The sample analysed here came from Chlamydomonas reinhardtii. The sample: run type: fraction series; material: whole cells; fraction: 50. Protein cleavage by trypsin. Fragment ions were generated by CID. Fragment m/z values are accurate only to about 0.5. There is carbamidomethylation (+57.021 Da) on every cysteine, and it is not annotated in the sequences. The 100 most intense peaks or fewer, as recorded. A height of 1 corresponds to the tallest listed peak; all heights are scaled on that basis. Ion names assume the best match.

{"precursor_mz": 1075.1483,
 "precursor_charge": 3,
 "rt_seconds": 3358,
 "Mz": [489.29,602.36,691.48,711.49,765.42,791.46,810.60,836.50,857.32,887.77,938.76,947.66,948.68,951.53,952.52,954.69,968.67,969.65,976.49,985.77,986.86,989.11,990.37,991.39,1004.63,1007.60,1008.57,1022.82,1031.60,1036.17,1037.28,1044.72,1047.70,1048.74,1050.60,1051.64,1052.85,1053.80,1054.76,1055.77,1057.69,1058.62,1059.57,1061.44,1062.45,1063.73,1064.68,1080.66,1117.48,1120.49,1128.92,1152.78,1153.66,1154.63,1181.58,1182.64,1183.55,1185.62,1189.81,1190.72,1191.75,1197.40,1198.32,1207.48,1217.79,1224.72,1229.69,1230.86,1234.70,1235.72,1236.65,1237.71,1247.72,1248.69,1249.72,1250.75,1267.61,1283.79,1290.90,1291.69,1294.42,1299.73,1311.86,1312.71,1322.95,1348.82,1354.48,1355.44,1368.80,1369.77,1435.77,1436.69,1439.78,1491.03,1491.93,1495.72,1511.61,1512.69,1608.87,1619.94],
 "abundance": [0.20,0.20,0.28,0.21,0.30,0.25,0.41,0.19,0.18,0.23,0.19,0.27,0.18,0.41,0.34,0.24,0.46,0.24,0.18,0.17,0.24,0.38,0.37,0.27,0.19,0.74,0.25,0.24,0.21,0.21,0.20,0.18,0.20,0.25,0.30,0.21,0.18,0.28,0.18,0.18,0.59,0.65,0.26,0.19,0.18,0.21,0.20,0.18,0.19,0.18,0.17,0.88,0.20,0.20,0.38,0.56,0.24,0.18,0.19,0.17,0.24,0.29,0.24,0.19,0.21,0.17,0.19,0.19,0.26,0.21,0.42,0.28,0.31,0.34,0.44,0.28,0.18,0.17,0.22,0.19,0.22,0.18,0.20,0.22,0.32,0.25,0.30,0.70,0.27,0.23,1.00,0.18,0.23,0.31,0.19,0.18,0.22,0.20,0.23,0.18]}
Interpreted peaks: 489.29 (y4); 602.36 (y5 +L); 765.42 (y6 +Y); 836.50 (y7 +A); 951.53 (y8 +D); 1050.60 (y9 +V); 1236.65 (y11 +GE); 938.76 (y16++); 989.11 (y17++ +T); 1197.40 (y20++ +CQQ); 1491.03 (y25++); 1247.72 (b10); 1511.61 (b12 +TY); 1311.86 (b22++); 1051.64 (y9 iso1); 1237.71 (y11 iso1); 1512.69 (b12 iso1)
Best hit: LEVTCDLCQQTYNFSQGEVDAYLDAQR, high, 99%
Molecular formula: C136H207N37O50S2
Matched intensity: 17%
Bonds covered: 12 of 26
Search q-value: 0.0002
Residues the ladder does not order: L1-E2, V3-L7, C8-Q10, N13-Q16, G17-E18, D24-R27